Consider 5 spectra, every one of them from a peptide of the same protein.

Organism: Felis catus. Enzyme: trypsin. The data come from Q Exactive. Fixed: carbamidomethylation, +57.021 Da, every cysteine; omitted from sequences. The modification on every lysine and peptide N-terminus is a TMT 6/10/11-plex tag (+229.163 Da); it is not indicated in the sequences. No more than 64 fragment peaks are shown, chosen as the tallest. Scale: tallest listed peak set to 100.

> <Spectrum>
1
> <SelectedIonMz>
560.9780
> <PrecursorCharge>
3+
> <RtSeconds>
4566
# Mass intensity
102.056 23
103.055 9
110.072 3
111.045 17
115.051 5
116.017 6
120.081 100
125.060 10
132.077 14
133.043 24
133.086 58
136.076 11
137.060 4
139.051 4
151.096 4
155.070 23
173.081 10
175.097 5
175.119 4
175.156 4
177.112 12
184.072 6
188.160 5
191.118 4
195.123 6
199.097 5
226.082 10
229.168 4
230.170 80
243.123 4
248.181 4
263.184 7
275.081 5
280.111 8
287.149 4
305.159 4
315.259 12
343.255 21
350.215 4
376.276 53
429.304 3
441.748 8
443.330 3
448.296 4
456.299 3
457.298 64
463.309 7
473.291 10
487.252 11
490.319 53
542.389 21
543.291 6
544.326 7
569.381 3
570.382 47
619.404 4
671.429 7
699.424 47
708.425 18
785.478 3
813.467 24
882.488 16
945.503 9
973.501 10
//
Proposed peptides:
  INIENCFANK (confident, 99%)
Assigned peaks: 102.056 -> immonium E; 120.081 -> immonium F; 133.043 -> immonium C(cam); 230.170 -> tag ion; 275.081 -> int. NC; 315.259 -> a1; 343.255 -> b1; 376.276 -> y1; 429.304 -> a2; 457.298 -> b2; 473.291 -> y2-NH3; 490.319 -> y2; 542.389 -> a3; 544.326 -> y3-NH3; 570.382 -> b3; 671.429 -> a4; 699.424 -> b4; 708.425 -> y4; 785.478 -> a5; 813.467 -> b5; 945.503 -> a6; 973.501 -> b6

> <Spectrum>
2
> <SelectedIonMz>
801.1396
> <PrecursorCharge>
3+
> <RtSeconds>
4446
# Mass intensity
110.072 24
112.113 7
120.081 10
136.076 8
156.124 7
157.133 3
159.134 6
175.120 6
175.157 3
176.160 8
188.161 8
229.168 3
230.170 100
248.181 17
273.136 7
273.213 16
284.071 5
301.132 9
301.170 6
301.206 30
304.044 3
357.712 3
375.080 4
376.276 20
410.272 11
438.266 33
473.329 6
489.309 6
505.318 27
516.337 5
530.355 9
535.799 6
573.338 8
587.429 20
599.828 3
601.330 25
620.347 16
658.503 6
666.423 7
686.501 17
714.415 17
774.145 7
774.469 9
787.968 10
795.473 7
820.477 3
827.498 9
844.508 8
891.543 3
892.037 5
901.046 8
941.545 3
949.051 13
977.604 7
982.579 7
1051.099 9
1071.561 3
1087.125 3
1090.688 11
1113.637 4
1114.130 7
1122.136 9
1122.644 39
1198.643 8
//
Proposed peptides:
  AHYILNEQILKDEK (confident, 99%)
Assigned peaks: 110.072 -> immonium H; 136.076 -> immonium Y; 230.170 -> tag ion; 273.136 -> int. HY-CO; 273.213 -> a1; 301.132 -> int. HY; 301.170 -> b3^2; 301.206 -> b1; 357.712 -> b4^2; 376.276 -> y1; 410.272 -> a2; 438.266 -> b2; 489.309 -> y4^2; 505.318 -> y2; 535.799 -> b7^2; 573.338 -> a3; 599.828 -> b8^2; 601.330 -> b3; 620.347 -> y3; 666.423 -> y7^2; 714.415 -> b4; 787.968 -> y9^2; 795.473 -> precursor-NH3^3; 827.498 -> b5; 844.508 -> y10^2; 891.543 -> b11^2; 892.037 -> y11-H2O^2; 901.046 -> y11^2; 941.545 -> b6; 949.051 -> b12^2; 977.604 -> y4; 982.579 -> y12^2; 1051.099 -> y13^2; 1090.688 -> y5; 1198.643 -> b8

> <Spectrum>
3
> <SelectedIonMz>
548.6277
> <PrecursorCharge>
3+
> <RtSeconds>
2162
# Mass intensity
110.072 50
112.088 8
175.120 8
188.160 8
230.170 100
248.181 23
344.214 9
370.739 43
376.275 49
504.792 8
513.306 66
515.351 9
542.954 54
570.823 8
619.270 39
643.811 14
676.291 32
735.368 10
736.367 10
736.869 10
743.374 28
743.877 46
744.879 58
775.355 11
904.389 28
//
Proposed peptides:
  NCDGVEAHRK (confident, 99%)
Assigned peaks: 110.072 -> immonium H; 112.088 -> immonium R-NH3; 230.170 -> tag ion; 344.214 -> b1; 370.739 -> y4^2; 376.275 -> y1; 504.792 -> y7-NH3^2; 513.306 -> y7^2; 515.351 -> y2-NH3; 542.954 -> precursor-NH3^3; 570.823 -> y8^2; 619.270 -> b3; 676.291 -> b4; 775.355 -> b5

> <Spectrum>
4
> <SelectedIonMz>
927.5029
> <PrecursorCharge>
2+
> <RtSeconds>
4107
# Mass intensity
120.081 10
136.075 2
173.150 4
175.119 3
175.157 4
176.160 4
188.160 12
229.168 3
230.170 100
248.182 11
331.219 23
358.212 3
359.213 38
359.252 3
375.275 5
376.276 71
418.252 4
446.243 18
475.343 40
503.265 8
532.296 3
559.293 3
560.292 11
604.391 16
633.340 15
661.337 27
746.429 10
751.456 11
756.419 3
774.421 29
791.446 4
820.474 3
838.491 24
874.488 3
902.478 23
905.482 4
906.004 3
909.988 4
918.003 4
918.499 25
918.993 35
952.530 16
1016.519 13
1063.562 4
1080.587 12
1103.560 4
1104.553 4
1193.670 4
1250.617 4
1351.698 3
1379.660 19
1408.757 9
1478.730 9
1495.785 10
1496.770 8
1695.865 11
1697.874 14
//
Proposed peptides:
  ESGGTLQNSFEVK (confident, 99%)
Assigned peaks: 120.081 -> immonium F; 230.170 -> tag ion; 331.219 -> a1; 359.213 -> b1; 359.252 -> y1-NH3; 376.276 -> y1; 418.252 -> a2; 446.243 -> b2; 475.343 -> y2; 503.265 -> b3; 532.296 -> a4; 560.292 -> b4; 604.391 -> y3; 633.340 -> a5; 661.337 -> b5; 746.429 -> a6; 751.456 -> y4; 756.419 -> b6-H2O; 774.421 -> b6; 820.474 -> y5-H2O; 838.491 -> y5; 874.488 -> a7; 902.478 -> b7; 918.499 -> precursor-H2O^2; 918.993 -> precursor-NH3^2; 952.530 -> y6; 1016.519 -> b8; 1063.562 -> y7-NH3; 1080.587 -> y7; 1103.560 -> b9; 1193.670 -> y8; 1250.617 -> b10; 1379.660 -> b11; 1408.757 -> y11; 1478.730 -> b12; 1495.785 -> y12

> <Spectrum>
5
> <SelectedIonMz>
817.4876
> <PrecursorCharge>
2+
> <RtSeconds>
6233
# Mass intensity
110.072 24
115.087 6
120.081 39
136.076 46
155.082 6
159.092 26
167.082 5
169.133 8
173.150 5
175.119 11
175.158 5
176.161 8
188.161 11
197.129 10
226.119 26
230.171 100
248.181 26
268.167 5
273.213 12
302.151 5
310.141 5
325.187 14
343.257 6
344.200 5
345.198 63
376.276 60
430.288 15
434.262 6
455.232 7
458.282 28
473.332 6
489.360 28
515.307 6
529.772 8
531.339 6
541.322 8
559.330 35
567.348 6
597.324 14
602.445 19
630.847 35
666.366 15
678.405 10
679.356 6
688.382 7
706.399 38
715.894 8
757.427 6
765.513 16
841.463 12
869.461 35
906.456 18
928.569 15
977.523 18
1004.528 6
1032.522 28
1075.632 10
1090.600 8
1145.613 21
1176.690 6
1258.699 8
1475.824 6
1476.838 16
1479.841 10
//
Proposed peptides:
  DLTFYYLIK (confident, 99%)
Assigned peaks: 120.081 -> immonium F; 136.076 -> immonium Y; 230.171 -> tag ion; 345.198 -> b1; 376.276 -> y1; 430.288 -> a2; 458.282 -> b2; 489.360 -> y2; 531.339 -> a3; 541.322 -> b3-H2O; 559.330 -> b3; 602.445 -> y3; 678.405 -> a4; 688.382 -> b4-H2O; 706.399 -> b4; 765.513 -> y4; 841.463 -> a5; 869.461 -> b5; 928.569 -> y5; 1004.528 -> a6; 1032.522 -> b6; 1075.632 -> y6; 1145.613 -> b7; 1176.690 -> y7; 1258.699 -> b8

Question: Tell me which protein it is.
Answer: Pregnancy zone protein-like (PZP, A0ABI7YCX2).

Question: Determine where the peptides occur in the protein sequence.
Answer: ESGGTLQNSFEVK (207-219), AHYILNEQILKDEK (476-489), DLTFYYLIK (490-498), INIENCFANK (556-565), NCDGVEAHRK (1360-1369).

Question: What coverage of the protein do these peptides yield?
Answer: In residues: 56 of 1485, or 4%.